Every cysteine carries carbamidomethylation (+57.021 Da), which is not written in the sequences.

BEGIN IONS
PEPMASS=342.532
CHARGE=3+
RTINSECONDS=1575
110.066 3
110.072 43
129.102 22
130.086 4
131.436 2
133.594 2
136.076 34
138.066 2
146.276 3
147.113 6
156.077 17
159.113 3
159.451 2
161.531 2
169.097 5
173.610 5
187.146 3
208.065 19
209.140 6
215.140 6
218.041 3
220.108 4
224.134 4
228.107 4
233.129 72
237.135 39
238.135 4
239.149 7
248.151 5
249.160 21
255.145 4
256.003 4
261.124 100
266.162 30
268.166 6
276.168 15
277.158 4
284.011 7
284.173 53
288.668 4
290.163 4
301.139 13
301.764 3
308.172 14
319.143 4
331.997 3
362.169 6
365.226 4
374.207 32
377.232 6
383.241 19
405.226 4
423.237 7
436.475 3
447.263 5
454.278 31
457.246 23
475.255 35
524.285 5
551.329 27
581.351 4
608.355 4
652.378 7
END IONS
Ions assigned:
147.113: y1 +K
284.173: y2 +H
383.241: y3 +V
454.278: y4 +A
551.329: y5 +P
276.168: y5(2+)
652.378: y6 +T
261.124: b2 +PY
374.207: b3 +I
475.255: b4 +T
129.102: y1-18
130.086: y1-17
266.162: y2-18
457.246: b4-18
233.129: a2
447.263: a4
169.097: int(PA)
187.146: int(IT-28)
209.140: int(VH-28)
215.140: int(IT)
237.135: int(VH)
268.166: int(PAV)
308.172: int(AVH)
405.226: int(PAVH)
110.072: immonium H
136.076: immonium Y
First choice: PYITPAVHK (99%)
Chemical formula: C49H76N12O12
Intensity explained: 76%
Protein match: N(6)-adenine-specific methyltransferase METTL4 (METTL4, Q8N3J2)
Position in protein: 98-106
Protein's organism: Homo sapiens
Observed mass: 1024.574 Da
Order not shown by the fragments: P1-Y2

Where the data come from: The sample was prepared from Homo sapiens. The protease here was trypsin. MS/MS fragmentation: HCD.